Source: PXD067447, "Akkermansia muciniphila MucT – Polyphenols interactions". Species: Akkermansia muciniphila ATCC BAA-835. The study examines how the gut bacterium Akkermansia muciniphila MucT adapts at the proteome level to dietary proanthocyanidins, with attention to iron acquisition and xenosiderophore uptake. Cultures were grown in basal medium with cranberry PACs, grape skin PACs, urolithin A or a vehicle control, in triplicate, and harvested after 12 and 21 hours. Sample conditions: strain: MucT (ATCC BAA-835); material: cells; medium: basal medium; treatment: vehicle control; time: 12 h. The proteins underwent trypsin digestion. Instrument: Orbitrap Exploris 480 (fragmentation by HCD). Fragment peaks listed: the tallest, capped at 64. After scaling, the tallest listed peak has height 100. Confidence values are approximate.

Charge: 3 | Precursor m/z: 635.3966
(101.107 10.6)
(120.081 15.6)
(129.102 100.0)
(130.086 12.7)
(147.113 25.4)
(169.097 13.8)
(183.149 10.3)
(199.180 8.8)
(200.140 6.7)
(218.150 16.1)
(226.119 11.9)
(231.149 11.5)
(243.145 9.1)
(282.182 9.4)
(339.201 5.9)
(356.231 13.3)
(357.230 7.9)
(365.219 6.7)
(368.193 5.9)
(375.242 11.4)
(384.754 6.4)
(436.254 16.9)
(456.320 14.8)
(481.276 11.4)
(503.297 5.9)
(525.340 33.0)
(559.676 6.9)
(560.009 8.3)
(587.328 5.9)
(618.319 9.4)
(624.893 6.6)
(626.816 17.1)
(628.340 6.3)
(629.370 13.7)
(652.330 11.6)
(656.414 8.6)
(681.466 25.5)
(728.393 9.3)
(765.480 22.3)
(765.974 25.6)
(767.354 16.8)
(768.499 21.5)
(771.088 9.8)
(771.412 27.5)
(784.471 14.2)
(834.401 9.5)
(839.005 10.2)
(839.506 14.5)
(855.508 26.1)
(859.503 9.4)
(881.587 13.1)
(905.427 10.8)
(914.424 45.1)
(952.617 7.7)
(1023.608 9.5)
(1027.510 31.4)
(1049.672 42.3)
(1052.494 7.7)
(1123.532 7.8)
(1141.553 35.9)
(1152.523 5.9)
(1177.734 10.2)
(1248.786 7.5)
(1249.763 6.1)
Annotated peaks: 147.113: y1+ +K, 456.320: y4+ +PLV, 681.466: y6+ +PK, 768.499: y7+ +S, 384.754: y7++, 881.587: y8+ +L, 952.617: y9+ +A, 1049.672: y10+ +P, 525.340: y10++, 1177.734: y12+ +GA, 1248.786: y13+ +A, 624.893: y13++, 765.480: y16++ +PAI, 839.005: y17++ +F, 559.676: y17+++, 375.242: b3+ +KVF, 656.414: b6+ +PAI, 784.471: b8+ +AG, 855.508: b9+ +A, 1023.608: b11+ +PA, 129.102: y1-H2O+, 130.086: y1-NH3+, 357.230: b3-H2O+, 503.297: b11-H2O++, 101.107: a1+, 226.119: internal-GAP, 282.182: internal-PAI, 481.276: internal-PAIAGA, 120.081: Imm-F, 560.009: y17+++ iso1, 839.506: y17++ iso1
Peptide: KVFPAIAGAPALSPKPLVK, probability 99%
Elemental formula: C92H154N22O21
Intensity explained: 54%
Protein: Hyalurononglucosaminidase (Amuc_0052, B2ULA9)
Position in protein: 577-595
Neutral mass: 1903.168 Da
Apparently also in the isolation window: KNIFDTDAFAK/2 at m/z 635.33, with 218.150: y2+, 243.145: b2+, 356.231: b3+, 365.219: y3+, 436.254: y4+, 652.330: y6+, 767.354: y7+, 834.401: b7+, 914.424: y8+, 1027.510: y9+, 1141.553: y10+